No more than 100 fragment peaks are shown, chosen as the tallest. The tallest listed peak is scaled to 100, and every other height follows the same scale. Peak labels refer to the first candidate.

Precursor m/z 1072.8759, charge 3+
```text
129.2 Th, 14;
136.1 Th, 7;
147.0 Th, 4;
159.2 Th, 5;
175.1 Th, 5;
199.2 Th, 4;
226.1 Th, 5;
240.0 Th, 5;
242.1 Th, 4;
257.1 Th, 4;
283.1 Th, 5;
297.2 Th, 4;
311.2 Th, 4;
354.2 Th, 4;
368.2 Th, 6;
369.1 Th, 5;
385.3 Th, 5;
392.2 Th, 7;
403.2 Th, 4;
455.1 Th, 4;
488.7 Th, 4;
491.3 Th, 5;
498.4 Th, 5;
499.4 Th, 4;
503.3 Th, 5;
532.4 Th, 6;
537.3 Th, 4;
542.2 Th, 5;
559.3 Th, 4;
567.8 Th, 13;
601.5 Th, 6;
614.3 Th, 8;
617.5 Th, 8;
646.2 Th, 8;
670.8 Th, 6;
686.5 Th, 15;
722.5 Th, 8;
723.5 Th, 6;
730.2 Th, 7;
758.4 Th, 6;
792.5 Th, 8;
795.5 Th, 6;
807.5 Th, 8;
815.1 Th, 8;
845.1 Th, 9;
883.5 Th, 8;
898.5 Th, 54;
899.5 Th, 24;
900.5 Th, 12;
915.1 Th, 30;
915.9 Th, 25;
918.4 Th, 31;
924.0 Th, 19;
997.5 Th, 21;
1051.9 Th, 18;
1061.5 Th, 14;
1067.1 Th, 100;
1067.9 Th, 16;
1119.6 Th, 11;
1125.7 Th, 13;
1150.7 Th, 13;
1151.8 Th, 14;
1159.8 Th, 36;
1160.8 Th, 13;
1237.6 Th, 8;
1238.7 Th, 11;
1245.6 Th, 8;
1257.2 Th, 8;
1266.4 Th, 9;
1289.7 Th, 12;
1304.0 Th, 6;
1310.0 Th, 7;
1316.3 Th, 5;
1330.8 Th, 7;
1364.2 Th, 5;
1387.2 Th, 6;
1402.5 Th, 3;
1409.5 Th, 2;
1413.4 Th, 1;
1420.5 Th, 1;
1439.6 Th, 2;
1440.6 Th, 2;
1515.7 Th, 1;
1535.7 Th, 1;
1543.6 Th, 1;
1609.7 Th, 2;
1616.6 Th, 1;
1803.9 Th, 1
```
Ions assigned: nothing assigned
Proposed sequence: no confident match

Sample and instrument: The analysed material came from Mus musculus. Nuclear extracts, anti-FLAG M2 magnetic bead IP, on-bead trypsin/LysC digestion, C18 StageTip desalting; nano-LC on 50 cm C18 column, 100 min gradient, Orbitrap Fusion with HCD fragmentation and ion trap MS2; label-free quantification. Digestion protease: trypsin. Note that the data were acquired on Orbitrap Fusion with HCD fragmentation. Fragments were measured at unit resolution, so match them within 0.5 m/z.